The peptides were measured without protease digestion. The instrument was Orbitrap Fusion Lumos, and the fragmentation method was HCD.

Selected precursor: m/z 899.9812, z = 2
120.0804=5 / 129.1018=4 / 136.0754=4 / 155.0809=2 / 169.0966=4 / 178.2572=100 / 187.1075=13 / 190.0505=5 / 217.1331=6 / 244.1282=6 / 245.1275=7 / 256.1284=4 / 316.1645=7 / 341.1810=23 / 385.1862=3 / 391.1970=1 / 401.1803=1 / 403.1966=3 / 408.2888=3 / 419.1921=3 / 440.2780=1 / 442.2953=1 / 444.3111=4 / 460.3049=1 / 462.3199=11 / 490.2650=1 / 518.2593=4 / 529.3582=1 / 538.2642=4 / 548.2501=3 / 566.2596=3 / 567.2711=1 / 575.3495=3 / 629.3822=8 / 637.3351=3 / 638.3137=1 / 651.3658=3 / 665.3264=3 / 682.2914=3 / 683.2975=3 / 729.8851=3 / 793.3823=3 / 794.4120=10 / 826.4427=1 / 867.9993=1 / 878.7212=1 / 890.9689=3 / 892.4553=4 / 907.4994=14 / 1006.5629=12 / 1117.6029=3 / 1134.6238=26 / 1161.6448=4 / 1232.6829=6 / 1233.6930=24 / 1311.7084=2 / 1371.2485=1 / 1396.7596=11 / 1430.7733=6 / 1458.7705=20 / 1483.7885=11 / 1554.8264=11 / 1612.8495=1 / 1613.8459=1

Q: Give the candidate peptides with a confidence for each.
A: FPASYVQVIRAPEPGPA, secure

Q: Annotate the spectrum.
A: 1134.62 -> y11, 1233.69 -> y12, 341.18 -> y4, 1458.77 -> b13, 907.50 -> y9, 187.11 -> y2, 1006.56 -> y10, 1483.79 -> y14, 1396.76 -> y13, 1554.83 -> y15, 794.41 -> y8, 245.13 -> b2, 316.16 -> b3, 244.13 -> y3, 217.13 -> a2, 1232.68 -> b11, 1430.77 -> a13, 120.08 -> Imm-F, 538.26 -> a5, 518.26 -> int. PASYV, 256.13 -> int. PAS, 169.10 -> y2-H2O, 892.46 -> b8, 136.08 -> Imm-Y, 1161.64 -> b10, 637.34 -> a6, 385.19 -> b4-H2O, 665.33 -> b6, 890.97 -> precursor-H2O++, 403.20 -> b4, 729.89 -> b13++, 548.25 -> b5-H2O, 793.38 -> b7, 566.26 -> b5, 419.19 -> int. PASY, 1117.60 -> y11-NH3, 1311.71 -> b12-H2O, 155.08 -> int. PG, 1613.85 -> b15 isotope, 638.31 -> y7, 567.27 -> y6, 1612.85 -> b15, 490.27 -> int. YVQV, 826.44 -> y16++, 391.20 -> int. YVQ